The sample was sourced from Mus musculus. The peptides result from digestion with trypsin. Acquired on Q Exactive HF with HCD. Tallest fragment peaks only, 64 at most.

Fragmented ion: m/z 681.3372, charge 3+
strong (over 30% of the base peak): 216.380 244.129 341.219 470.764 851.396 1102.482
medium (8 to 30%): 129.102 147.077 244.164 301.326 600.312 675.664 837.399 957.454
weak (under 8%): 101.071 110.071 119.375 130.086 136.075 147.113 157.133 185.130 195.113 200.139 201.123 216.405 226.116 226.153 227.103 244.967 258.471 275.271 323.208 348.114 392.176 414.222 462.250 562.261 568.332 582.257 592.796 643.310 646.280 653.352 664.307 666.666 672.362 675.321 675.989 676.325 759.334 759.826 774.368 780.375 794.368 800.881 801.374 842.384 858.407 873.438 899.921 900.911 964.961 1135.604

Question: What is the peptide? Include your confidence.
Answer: LAQERMEEDLRESNPPK, near certain

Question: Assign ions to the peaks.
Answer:
101.071: imm Q
129.102: y1-H2O
130.086: y1-NH3
147.113: y1
157.133: a2
185.130: b2
195.113: internal PP
226.153: y2-H2O
244.164: y2
323.208: y3-H2O
341.219: y3
414.222: y7 2+
462.250: y8-NH3 2+
470.764: y8 2+
592.796: y10 2+
675.664: p-NH3 3+
794.368: b13 2+
800.881: y13 2+
842.384: b14-H2O 2+
851.396: b14 2+
858.407: b7
899.921: b15 2+
964.961: y16 2+
1102.482: b9

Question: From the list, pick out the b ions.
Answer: b2, b7, b9, b13, b14 and b15.

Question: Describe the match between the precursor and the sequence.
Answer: The expected m/z is 681.3372, making the error 0.0 ppm.

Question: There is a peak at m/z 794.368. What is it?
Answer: The ion b13 2+ accounts for m/z 794.368: the first 13 residues (LAQERMEEDLRES), charge 2+.

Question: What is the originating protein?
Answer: E3 ubiquitin-protein ligase TTC3 (Ttc3, O88196), residues 783 to 799.